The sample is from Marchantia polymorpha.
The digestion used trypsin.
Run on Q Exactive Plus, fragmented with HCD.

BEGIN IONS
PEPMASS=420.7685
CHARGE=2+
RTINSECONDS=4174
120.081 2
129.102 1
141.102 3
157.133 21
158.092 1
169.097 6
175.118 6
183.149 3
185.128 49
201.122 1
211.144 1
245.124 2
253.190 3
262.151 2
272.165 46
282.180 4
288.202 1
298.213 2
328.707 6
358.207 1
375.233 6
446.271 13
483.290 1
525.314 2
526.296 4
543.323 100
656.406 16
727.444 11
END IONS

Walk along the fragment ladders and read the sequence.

Converting the precursor at m/z 420.7685 (2+) to neutral mass gives 839.522 Da.

y ladder, starting at 19.018 for water plus a proton, read from the C-terminus:
y1 175.118: +156.100 = R
y2 262.151: +87.033 = S
y3 375.233: +113.082 = L/I
y4 446.271: +71.038 = A
y5 543.323: +97.052 = P
y6 656.406: +113.083 = L/I
y7 727.444: +71.038 = A
From the last y ion up to MH+: 113.09 = L/I

With a proton (1.007) as the starting point, the b ladder from the N-terminus reads:
b2 185.128: +184.121 = possibly A + L/I (order not shown)
b3 298.213: +113.085 = L/I

The peptide comes out as LALPALSR, calculated mass 839.523 Da. Caveat: nothing in these steps tells L from I.

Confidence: 99%
Fragment annotation: {"y5": 543.323, "b2": 185.128, "y5^2+": 272.165, "a2": 157.133, "y6": 656.406, "y4": 446.271, "y7": 727.444, "y6^2+": 328.707, "y1": 175.118, "internal-PA": 169.097, "y3": 375.233, "y5-NH3": 526.296, "internal-ALP": 282.180, "internal-PA-CO": 141.102, "internal-LP-CO": 183.149, "b3": 298.213, "y5-H2O": 525.314, "y2-NH3": 245.124, "y2": 262.151, "internal-LS": 201.122, "y3-NH3": 358.207, "internal-LP": 211.144, "y1-NH3": 158.092}